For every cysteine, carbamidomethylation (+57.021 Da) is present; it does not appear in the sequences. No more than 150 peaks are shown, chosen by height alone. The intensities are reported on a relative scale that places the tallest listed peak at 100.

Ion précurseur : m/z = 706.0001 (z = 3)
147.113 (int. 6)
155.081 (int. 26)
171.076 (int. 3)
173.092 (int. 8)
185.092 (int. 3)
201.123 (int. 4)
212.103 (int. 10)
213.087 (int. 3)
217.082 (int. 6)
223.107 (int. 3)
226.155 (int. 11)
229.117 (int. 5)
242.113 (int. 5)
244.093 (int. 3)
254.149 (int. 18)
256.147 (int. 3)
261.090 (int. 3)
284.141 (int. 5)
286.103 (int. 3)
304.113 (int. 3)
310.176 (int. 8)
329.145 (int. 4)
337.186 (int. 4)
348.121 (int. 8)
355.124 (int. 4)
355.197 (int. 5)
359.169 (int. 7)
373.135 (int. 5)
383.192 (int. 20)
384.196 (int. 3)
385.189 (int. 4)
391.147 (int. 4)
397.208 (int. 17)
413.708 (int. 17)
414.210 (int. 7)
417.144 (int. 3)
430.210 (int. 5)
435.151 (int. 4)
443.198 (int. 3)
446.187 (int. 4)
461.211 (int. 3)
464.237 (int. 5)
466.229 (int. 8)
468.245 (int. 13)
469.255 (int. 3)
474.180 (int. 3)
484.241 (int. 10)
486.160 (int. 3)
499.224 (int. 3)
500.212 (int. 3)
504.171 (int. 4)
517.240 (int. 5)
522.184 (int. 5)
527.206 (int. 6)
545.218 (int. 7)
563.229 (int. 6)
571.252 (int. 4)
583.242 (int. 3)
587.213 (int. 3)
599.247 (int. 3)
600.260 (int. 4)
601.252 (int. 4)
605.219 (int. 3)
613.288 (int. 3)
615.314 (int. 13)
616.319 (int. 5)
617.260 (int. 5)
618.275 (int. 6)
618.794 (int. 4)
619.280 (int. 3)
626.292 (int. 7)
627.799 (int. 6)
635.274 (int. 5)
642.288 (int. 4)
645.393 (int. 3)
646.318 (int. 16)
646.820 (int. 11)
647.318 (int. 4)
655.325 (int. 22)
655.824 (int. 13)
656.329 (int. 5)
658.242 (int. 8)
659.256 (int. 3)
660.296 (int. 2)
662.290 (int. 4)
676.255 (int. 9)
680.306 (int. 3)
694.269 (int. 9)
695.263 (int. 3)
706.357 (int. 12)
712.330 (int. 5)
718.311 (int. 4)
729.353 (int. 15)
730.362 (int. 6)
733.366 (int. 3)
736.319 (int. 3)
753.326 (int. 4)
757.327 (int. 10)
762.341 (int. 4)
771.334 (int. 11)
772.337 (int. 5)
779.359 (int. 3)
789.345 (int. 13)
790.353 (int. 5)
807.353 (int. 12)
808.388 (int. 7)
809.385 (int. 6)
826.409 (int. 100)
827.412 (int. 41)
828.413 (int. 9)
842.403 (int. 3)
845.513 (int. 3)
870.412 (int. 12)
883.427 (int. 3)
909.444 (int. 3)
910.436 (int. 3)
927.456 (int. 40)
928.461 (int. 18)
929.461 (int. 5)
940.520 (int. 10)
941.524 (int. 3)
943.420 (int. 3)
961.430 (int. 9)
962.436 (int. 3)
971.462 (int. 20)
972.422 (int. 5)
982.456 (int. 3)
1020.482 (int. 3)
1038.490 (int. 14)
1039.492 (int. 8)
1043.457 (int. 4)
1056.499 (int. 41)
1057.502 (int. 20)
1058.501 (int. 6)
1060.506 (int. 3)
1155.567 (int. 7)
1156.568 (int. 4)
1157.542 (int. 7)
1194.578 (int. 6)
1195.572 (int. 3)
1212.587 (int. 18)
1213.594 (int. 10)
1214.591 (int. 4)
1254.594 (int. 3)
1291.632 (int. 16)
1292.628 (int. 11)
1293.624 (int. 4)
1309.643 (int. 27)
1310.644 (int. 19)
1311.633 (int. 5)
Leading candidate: ATSSSEMLPGVETPNFASYK - firm
Modifications: none | Molecular formula: C92H142N22O33S | Calculated mass: 2114.9830 Da | Intensity explained: 71% | Backbone bonds with an ion: 15 of 19 | Protein match: Putative outer membrane protein (PBR_0630, D8DZM3) | Location: 150-169 | Taxon: Segatella baroniae
Fragment matches:
147.113  y1
155.081  b2-H2O
173.092  b2
201.123  internal VE-CO
212.103  internal PN
217.082  internal SE
229.117  internal VE
242.113  b3-H2O
254.149  internal PGV
261.090  internal EM
286.103  internal SSE-H2O
304.113  internal SSE
310.176  y2
329.145  b4-H2O
348.121  internal SEM
359.169  internal PNF
383.192  internal PGVE
384.196  internal PGVE 13C
391.147  internal SSSE
397.208  y3
413.708  y7++
414.210  y7++ 13C
430.210  internal PNFA
435.151  internal SSEM
468.245  y4
484.241  internal PGVET
517.240  internal PNFAS
545.218  b6-H2O
563.229  b6
615.314  y5
616.319  y5 13C
646.318  y12-H2O++
646.820  y12-H2O++ 13C
647.318  y12-H2O++ 13C2
655.325  y12++
655.824  y12++ 13C
656.329  y12++ 13C2
676.255  b7-H2O
680.306  internal PNFASY
694.269  b7
712.330  y6-NH3
729.353  y6
730.362  y6 13C
779.359  a8
789.345  b8-H2O
790.353  b8-H2O 13C
807.353  b8
826.409  y7
827.412  y7 13C
828.413  y7 13C2
909.444  y8-H2O
927.456  y8
928.461  y8 13C
929.461  y8 13C2
943.420  b10-H2O
961.430  b10
962.436  b10 13C
1038.490  y9-H2O
1039.492  y9-H2O 13C
1056.499  y9
1057.502  y9 13C
1058.501  precursor++
1060.506  b11
1155.567  y10
1156.568  y10 13C
1194.578  y11-H2O
1195.572  y11-H2O 13C
1212.587  y11
1213.594  y11 13C
1214.591  y11 13C2
1291.632  y12-H2O
1292.628  y12-H2O 13C
1293.624  y12-H2O 13C2
1309.643  y12
1310.644  y12 13C
Looks chimeric with: SAPWTLMSSYNR/2 at m/z 706.84, with y5 626.292, y6 757.327, y7 870.412, y8 971.462, y9 1157.542, y10 1254.594

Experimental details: Species sampled: Segatella baroniae B14. Sample details: strain: B14; material: cells; medium: M2-B. Proteins were cut into peptides with trypsin. Fragmentation was carried out by HCD, with Q Exactive HF as the instrument.